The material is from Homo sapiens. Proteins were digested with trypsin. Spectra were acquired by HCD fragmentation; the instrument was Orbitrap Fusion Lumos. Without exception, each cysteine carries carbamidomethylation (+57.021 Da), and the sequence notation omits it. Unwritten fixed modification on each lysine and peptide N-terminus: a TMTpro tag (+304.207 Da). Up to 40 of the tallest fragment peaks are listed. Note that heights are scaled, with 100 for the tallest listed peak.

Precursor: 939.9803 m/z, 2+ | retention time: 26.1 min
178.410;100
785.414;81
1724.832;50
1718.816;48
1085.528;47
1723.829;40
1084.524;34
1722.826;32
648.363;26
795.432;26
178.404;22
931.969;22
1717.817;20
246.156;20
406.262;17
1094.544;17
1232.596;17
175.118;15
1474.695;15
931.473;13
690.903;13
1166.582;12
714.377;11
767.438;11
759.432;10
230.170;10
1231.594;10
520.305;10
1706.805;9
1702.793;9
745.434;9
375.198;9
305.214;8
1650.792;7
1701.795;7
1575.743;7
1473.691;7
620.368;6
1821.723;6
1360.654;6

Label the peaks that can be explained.
* 785.414 = y7
* 1084.524 = y10
* 648.363 = b3
* 795.432 = b4
* 931.969 = prec-NH3++ isotope
* 246.156 = y2
* 406.262 = b1
* 1094.544 = b7
* 175.118 = y1
* 931.473 = prec-NH3++
* 714.377 = y6
* 767.438 = a4
* 1231.594 = y11
* 520.305 = b2
* 375.198 = y3
* 305.214 = cleaved tag
* 1473.691 = y13
* 620.368 = a3

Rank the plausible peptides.
TNQFPSDAPLEEAR
Reliability: confident

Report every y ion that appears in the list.
y1, y2, y3, y6, y7, y10, y11 and y13.

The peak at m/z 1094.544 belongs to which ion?
m/z 1094.544 corresponds to b7, i.e. the first 7 residues (TNQFPSD), charge 1+.

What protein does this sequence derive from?
UBX domain-containing protein 4 (UBXN4, Q92575), residues 333 to 346.